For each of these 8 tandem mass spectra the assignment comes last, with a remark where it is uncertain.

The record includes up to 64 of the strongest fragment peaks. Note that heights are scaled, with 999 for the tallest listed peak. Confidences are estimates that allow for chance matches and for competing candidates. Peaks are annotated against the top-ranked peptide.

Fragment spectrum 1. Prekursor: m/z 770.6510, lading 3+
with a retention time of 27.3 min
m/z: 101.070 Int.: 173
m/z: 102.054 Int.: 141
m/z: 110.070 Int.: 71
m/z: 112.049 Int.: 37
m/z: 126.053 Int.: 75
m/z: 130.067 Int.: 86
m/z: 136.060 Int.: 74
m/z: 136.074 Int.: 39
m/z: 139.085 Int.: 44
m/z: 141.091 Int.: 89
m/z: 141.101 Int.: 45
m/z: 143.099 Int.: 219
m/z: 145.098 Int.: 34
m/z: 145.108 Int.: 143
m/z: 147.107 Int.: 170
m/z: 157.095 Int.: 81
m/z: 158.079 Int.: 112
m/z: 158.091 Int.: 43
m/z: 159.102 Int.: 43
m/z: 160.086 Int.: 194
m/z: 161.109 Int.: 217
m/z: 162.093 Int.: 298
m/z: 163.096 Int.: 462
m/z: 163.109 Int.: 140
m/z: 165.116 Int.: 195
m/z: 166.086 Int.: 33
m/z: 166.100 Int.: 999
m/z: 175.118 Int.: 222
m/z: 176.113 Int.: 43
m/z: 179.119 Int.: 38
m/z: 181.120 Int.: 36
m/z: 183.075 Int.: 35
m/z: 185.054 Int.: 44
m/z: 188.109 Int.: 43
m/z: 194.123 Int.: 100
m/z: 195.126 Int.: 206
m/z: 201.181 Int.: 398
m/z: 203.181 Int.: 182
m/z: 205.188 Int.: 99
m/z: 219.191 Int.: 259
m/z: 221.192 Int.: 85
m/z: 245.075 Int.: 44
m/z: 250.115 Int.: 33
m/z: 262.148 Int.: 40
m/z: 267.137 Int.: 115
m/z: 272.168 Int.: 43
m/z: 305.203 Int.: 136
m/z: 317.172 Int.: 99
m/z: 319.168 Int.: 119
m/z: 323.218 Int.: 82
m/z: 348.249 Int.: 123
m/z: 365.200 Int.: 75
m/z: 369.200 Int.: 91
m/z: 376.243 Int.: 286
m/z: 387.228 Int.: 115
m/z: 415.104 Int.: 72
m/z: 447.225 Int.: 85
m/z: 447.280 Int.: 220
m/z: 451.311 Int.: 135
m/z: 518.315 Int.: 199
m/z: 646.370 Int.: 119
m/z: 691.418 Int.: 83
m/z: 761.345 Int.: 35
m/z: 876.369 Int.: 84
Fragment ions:
175.118  y1
262.148  y2
319.168  y3
160.086  y3^2+
447.225  y4
761.345  y7
876.369  y8
376.243  b1
447.280  b2
518.315  b3
646.370  b4
158.091  y1-NH3
348.249  a1
101.070  immonium Q
102.054  immonium E
Best hit: (itraq8)-AAAQFDS(ph)DDEDDAQQGSR, almost certain, 99%

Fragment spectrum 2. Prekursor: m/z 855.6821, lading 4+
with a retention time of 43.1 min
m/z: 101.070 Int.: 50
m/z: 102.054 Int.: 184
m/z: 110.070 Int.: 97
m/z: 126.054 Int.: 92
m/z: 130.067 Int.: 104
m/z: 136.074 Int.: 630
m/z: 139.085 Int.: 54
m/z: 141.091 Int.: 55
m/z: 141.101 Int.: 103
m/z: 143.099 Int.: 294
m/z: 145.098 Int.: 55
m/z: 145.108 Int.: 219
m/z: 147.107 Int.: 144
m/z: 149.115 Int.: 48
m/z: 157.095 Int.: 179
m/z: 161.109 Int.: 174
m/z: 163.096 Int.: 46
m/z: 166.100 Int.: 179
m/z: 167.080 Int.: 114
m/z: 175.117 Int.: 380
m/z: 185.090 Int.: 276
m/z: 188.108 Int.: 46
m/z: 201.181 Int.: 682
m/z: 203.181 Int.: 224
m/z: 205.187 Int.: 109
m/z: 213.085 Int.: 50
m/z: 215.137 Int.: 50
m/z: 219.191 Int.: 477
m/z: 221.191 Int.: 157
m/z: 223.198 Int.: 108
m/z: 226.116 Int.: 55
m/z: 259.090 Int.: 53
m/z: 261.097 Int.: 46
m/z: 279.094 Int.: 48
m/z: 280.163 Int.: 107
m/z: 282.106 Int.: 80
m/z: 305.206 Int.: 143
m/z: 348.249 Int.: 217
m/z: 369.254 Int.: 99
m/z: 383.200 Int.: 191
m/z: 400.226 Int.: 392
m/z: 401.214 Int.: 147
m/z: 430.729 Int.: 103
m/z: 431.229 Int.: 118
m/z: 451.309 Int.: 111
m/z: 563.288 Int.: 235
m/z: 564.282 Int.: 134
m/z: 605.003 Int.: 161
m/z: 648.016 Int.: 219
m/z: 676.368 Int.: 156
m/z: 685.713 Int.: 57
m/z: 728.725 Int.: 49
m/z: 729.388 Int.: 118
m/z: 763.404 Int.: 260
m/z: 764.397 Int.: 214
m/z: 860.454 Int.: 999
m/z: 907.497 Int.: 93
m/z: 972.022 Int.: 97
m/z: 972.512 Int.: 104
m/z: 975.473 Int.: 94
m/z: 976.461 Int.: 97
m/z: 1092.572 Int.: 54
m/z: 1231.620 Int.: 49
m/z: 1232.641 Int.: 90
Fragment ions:
175.117  y1
400.226  y3
563.288  y4
676.368  y5
763.404  y6
860.454  y7
430.729  y7^2+
975.473  y8
369.254  b1^2+
383.200  y3-NH3
1092.572  b11-H3PO4^2+
1231.620  b13-H3PO4^2+
101.070  immonium Q
102.054  immonium E
136.074  immonium Y
Best hit: (itraq8)-K(itraq8)K(itraq8)ES(ph)NSEDELEYDPSLYPQR, about even, 45% / (itraq8)-K(itraq8)K(itraq8)ESNS(ph)EDELEYDPSLYPQR, about even, 40% / (itraq8)-K(itraq8)K(itraq8)ESNSEDELEY(ph)DPSLYPQR, less likely, 5%
These differ only in where the modification sits.

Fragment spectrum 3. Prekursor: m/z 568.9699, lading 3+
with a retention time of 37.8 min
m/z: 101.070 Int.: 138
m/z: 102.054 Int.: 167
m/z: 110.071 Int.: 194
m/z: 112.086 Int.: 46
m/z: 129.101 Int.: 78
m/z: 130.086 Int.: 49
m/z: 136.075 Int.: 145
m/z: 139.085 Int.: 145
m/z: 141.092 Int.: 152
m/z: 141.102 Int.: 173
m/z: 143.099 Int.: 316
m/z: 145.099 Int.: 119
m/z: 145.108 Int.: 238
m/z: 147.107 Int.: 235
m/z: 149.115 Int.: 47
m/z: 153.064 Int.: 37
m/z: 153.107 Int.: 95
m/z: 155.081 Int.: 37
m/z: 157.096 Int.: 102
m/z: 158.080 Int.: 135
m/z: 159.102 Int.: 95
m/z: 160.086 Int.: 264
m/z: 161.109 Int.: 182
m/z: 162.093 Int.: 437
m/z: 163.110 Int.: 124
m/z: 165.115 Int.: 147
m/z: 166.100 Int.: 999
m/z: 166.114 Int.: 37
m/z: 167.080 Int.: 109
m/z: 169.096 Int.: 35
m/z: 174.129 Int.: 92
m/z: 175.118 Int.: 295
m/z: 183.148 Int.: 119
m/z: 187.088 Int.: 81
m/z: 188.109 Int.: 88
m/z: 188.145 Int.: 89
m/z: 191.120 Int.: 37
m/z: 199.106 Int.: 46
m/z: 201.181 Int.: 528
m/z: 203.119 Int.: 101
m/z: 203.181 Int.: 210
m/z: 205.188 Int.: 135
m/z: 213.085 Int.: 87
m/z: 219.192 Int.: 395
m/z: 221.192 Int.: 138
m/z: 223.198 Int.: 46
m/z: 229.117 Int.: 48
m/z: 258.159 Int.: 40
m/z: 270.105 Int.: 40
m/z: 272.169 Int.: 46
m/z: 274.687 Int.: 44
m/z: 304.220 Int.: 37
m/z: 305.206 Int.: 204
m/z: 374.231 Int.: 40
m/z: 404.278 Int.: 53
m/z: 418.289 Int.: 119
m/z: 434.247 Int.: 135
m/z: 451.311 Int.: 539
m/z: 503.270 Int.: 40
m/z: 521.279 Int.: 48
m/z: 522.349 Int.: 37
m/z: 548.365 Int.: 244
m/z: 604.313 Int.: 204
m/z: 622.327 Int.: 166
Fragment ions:
451.311  y1
548.365  y2
274.687  y2^2+
434.247  b1
521.279  b2
622.327  b3
503.270  b2-H2O
604.313  b3-H2O
102.054  immonium E
305.206  whole tag
Best hit: (itraq8)-ESTPLSAS(ph)PK(itraq8), about even, 45% / (itraq8)-ESTPLS(ph)ASPK(itraq8), about even, 40%
These differ only in where the modification sits.

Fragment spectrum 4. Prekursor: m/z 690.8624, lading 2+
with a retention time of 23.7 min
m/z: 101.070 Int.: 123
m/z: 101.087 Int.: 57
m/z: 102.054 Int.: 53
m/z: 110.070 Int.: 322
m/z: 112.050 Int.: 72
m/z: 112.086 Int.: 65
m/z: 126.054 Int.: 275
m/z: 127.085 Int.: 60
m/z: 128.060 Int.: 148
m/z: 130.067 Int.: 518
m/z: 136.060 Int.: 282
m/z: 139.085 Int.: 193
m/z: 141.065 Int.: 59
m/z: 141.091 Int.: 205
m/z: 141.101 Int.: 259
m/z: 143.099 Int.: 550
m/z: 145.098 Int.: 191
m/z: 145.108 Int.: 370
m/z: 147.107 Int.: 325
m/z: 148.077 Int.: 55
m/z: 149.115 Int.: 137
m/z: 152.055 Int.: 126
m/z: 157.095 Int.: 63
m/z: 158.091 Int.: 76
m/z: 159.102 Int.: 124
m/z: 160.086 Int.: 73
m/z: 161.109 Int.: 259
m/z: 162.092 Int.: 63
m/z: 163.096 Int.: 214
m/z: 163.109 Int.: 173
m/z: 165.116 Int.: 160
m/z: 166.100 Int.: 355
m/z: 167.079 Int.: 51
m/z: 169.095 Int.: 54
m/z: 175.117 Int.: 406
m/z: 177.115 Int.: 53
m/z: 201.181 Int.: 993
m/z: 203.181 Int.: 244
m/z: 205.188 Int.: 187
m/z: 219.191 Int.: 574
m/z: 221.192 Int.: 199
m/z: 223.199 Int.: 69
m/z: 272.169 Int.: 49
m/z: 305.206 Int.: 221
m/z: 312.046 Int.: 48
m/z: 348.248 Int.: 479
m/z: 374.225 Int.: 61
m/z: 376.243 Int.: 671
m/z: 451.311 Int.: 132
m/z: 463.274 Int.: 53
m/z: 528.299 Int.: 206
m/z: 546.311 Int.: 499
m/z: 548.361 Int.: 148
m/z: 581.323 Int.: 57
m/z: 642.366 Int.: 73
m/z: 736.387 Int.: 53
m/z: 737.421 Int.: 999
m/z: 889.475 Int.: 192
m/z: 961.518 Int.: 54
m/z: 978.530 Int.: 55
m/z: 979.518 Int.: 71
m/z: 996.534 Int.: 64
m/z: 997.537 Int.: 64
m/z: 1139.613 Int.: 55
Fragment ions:
175.117  y1
272.169  y5^2+
737.421  y7
376.243  b1
463.274  b2
158.091  y1-NH3
546.311  b3-H3PO4
348.248  a1
112.086  immonium R-NH3
305.206  whole tag
Best hit: (itraq8)-AST(ph)PPPITGR, almost certain, 98%

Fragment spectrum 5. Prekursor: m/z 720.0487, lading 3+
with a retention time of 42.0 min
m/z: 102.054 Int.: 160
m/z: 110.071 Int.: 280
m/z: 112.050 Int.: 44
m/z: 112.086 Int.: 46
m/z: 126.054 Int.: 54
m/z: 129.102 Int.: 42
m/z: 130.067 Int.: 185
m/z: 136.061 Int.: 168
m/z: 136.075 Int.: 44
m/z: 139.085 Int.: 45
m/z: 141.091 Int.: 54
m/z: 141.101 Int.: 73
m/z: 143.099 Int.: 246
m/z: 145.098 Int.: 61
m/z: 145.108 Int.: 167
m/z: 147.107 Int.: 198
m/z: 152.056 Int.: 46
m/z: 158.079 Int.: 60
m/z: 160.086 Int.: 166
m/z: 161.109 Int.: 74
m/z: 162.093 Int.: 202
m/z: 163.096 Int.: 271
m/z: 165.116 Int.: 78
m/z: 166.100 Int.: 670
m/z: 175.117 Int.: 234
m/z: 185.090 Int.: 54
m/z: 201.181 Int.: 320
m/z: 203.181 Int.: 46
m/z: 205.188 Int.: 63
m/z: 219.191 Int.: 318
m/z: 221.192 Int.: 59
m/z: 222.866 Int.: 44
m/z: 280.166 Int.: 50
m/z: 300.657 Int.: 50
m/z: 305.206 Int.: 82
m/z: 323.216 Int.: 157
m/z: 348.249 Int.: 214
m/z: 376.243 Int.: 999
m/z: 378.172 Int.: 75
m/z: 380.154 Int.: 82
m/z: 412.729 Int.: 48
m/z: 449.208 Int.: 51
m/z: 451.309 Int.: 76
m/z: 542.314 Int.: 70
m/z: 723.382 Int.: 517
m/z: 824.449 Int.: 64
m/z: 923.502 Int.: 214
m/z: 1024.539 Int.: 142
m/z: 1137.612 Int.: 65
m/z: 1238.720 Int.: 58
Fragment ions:
175.117  y1
723.382  y6
923.502  y8
1024.539  y9
1137.612  y10
376.243  b1
542.314  b3-H3PO4
824.449  b6-H3PO4
348.249  a1
110.071  immonium H
112.086  immonium R-NH3
Best hit: (itraq8)-APS(ph)PNAVITTVPSHQVR, almost certain, 99%

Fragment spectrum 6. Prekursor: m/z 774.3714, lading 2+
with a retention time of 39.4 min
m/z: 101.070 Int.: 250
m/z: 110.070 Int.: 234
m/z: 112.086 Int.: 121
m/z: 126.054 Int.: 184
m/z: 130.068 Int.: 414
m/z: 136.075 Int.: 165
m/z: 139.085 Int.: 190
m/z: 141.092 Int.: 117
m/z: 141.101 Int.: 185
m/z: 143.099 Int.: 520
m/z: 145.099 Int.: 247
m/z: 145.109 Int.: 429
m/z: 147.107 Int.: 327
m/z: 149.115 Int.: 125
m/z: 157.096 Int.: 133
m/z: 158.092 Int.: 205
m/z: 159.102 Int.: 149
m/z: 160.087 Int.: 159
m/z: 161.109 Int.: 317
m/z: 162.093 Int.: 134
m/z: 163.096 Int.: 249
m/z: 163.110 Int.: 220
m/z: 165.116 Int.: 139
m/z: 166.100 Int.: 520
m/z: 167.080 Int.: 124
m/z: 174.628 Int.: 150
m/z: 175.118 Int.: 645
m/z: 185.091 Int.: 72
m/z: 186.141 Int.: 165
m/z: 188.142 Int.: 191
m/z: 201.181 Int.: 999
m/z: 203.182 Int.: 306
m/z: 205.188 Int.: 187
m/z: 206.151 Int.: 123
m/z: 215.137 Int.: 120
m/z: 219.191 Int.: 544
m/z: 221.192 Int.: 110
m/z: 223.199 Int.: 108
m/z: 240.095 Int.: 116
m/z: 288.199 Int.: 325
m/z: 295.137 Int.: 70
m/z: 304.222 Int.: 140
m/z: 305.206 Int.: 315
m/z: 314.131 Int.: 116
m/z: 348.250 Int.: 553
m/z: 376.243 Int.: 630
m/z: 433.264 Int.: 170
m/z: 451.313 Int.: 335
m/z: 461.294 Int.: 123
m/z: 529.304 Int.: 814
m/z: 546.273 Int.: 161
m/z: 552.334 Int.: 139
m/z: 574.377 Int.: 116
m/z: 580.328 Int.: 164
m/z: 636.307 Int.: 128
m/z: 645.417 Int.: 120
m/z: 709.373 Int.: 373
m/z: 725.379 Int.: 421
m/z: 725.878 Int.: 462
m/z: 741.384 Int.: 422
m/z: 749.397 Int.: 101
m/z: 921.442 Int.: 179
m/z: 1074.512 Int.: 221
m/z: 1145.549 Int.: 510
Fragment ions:
175.118  y1
288.199  y2
376.243  b1
433.264  b2
580.328  b3
709.373  b4
921.442  b6
158.092  y1-NH3
529.304  y5-H3PO4
741.384  y7-H3PO4
1074.512  y10-H3PO4
348.250  a1
552.334  a3
725.379  p-H3PO4^2+
314.131  int PDT
112.086  immonium R-NH3
305.206  whole tag
725.878  p-H3PO4^2+ M+1
Best hit: (itraq8)-AGFEPDTAS(ph)LR, more likely than not, 75% / (itraq8)-AGFEPDT(ph)ASLR, less likely, 25%
These differ only in where the modification sits.

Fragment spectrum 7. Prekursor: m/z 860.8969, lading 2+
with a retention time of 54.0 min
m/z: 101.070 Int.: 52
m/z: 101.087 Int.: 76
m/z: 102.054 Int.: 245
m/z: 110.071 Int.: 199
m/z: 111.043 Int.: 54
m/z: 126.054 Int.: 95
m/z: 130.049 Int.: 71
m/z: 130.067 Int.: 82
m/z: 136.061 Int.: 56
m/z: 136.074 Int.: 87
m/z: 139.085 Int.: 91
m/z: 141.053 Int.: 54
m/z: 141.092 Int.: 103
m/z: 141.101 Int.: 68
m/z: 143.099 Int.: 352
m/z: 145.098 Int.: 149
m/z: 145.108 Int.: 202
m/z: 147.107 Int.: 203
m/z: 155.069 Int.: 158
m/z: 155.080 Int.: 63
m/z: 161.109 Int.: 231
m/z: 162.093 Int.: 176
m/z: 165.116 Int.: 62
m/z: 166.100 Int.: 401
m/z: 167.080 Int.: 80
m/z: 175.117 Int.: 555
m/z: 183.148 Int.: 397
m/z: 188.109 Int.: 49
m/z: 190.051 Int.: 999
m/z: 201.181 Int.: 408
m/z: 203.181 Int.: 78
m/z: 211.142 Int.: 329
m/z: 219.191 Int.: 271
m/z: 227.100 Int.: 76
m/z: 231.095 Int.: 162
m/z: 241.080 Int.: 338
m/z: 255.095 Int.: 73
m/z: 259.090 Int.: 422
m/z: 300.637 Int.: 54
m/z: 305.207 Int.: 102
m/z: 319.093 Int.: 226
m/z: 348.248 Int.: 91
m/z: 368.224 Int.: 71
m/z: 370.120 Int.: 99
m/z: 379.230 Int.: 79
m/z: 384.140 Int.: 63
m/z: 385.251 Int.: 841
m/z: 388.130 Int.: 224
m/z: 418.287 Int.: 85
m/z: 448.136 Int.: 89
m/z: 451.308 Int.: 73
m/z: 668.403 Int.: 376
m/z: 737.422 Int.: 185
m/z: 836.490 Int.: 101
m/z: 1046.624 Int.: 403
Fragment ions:
175.117  y1
385.251  y3
668.403  y6
190.051  b1
319.093  b2
448.136  b3
368.224  y3-NH3
737.422  y7-H3PO4
836.490  y8-H3PO4
1046.624  y10-H3PO4
255.095  b2-CH4SO
384.140  b3-CH4SO
370.120  int EEE-H2O
388.130  int EEE
102.054  immonium E
Best hit: (ac)-M(ox)EEEPLVS(ph)PSVPIR, almost certain, 99%

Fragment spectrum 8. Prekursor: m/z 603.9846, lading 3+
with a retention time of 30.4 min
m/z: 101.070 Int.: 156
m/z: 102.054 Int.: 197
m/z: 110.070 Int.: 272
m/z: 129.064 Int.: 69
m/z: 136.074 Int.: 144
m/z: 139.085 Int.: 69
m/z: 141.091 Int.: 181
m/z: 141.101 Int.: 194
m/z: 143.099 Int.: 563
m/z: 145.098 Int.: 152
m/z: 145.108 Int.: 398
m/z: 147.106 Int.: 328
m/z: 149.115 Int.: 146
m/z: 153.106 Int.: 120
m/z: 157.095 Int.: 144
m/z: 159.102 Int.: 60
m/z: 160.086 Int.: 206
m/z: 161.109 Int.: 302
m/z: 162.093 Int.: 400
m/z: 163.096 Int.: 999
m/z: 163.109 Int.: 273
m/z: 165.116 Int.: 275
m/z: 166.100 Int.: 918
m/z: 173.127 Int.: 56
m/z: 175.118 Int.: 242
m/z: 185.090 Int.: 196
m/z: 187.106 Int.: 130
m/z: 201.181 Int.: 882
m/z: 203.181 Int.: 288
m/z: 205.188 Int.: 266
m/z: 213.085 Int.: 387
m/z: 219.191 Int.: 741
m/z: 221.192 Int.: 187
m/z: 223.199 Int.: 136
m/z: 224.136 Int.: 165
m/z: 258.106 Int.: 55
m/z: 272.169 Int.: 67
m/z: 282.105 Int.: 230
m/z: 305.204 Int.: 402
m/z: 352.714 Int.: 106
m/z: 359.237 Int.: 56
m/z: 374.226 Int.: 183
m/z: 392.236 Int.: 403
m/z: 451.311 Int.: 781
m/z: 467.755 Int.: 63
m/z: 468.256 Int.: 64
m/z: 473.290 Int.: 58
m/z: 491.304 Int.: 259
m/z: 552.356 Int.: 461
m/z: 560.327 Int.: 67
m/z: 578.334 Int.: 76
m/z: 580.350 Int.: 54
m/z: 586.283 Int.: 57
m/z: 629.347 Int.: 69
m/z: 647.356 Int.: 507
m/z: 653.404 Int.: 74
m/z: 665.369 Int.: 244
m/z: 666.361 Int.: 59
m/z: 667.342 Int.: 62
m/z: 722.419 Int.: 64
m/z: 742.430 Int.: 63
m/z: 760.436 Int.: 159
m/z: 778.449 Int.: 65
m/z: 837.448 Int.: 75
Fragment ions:
451.311  y1
552.356  y2
653.404  y3
392.236  b1
491.304  b2
578.334  b3
665.369  b4
778.449  b5
722.419  y4-H3PO4
837.448  y5-H3PO4
467.755  y6-H3PO4^2+
473.290  b2-H2O
560.327  b3-H2O
647.356  b4-H2O
760.436  b5-H2O
468.256  y6-H3PO4^2+ M+1
Best hit: (itraq8)-SVSSLPDS(ph)TTK(itraq8), highly likely, 95%

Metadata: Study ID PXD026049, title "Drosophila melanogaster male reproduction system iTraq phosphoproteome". This one is from Drosophila melanogaster. The study asks how Wolbachia (wMel) infection changes the phosphoproteome of the male reproductive system of Drosophila melanogaster, in relation to spermatogenesis. Male reproductive systems from Wolbachia-infected flies and uninfected (Wolbachia-free) flies were compared in three biological replicates each using iTRAQ labelling and phosphopeptide enrichment. Recorded for this sample: material: male reproductive system (testis, accessory gland, ejaculatory duct, ejaculatory bulb); extract: TiO2 phosphopeptide enrichment; mixed conditions: Wolbachia wMel-infected and uninfected males, 3 replicates each. The digesting enzyme was trypsin. Instrument and fragmentation method: Q Exactive HF, HCD.